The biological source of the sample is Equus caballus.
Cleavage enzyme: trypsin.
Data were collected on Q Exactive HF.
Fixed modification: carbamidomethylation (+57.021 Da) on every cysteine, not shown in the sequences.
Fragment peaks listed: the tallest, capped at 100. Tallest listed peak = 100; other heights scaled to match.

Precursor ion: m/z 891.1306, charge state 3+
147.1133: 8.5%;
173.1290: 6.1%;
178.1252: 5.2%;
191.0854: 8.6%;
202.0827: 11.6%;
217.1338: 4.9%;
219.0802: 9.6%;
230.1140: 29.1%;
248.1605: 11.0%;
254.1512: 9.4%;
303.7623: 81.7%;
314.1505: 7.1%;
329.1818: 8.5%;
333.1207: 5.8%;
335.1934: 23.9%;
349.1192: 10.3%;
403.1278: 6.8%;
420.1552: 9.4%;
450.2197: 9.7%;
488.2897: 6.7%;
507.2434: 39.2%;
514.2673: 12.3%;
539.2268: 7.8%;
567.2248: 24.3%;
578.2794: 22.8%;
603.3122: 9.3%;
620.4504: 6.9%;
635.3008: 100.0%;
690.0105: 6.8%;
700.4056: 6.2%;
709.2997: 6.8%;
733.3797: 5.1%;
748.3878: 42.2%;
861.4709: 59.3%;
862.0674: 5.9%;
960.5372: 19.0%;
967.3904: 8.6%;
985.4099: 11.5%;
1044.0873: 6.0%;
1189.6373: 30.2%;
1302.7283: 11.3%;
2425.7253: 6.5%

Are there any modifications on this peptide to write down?
Yes. To report: oxidation on M3.

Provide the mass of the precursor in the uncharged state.
First m/z − 1.00728, then × 3: 2670.370 Da.

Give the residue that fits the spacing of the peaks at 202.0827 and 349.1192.
Gap: 147.0365 | Match: methionine (M) with oxidation | Residue mass: 147.0354

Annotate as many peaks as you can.
147.1133 y1, 248.1605 y2, 335.1934 y3, 450.2197 y4, 507.2434 y5, 578.2794 y6, 635.3008 y7, 748.3878 y8, 861.4709 y9, 960.5372 y10, 1189.6373 y12, 1302.7283 y13, 202.0827 b2, 349.1192 b3, 420.1552 b4, 567.2248 b5, 985.4099 b9, 403.1278 b4-NH3, 539.2268 a5, 191.0854 int M(ox)A-CO, 219.0802 int M(ox)A, 230.1140 int TQ, 329.1818 int TQV, 333.1207 int NM(ox)A, 603.3122 int PFSIAS

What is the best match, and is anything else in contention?
SNM(ox)AFSPFSIASLLTQVLLGAGDSTK 99%

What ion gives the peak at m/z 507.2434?
m/z 507.2434 is y5: the last 5 residues (GDSTK), charge 1+.

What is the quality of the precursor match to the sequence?
Taking 891.1264 as the calculated m/z, the error equals +4.7 ppm.